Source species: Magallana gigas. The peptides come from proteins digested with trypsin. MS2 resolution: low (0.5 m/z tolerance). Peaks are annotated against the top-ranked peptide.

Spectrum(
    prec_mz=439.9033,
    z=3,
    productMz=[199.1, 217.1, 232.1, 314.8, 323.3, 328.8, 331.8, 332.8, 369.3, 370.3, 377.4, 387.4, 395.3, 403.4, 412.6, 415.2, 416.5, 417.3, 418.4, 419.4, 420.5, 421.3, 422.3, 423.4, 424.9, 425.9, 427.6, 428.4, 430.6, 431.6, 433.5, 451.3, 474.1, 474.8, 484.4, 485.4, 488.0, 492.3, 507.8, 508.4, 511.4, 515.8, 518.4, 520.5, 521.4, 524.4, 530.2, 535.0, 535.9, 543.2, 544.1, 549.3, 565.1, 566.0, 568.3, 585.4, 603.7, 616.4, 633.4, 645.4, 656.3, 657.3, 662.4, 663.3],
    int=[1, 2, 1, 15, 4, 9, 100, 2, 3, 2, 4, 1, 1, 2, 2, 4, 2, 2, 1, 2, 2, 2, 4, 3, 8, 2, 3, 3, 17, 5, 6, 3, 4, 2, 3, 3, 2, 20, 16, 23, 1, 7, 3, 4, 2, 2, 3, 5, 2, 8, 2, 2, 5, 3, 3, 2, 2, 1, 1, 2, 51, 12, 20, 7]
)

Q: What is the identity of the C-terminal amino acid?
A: That is arginine (R).

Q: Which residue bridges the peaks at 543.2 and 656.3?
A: The separation is 113.1, consistent with leucine or isoleucine (L/I) at residue mass 113.1.

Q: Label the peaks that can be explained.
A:
y3 +YLR: 451.3
y5 +PN: 662.4
y5++: 331.8
b4: 543.2
b5 +I: 656.3
b5++: 328.8
b4 iso1: 544.1
b5 iso1: 657.3
y5 iso1: 663.3

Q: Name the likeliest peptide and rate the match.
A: YHELIPNYLR (prob. 0.98)

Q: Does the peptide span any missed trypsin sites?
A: No missed cleavages.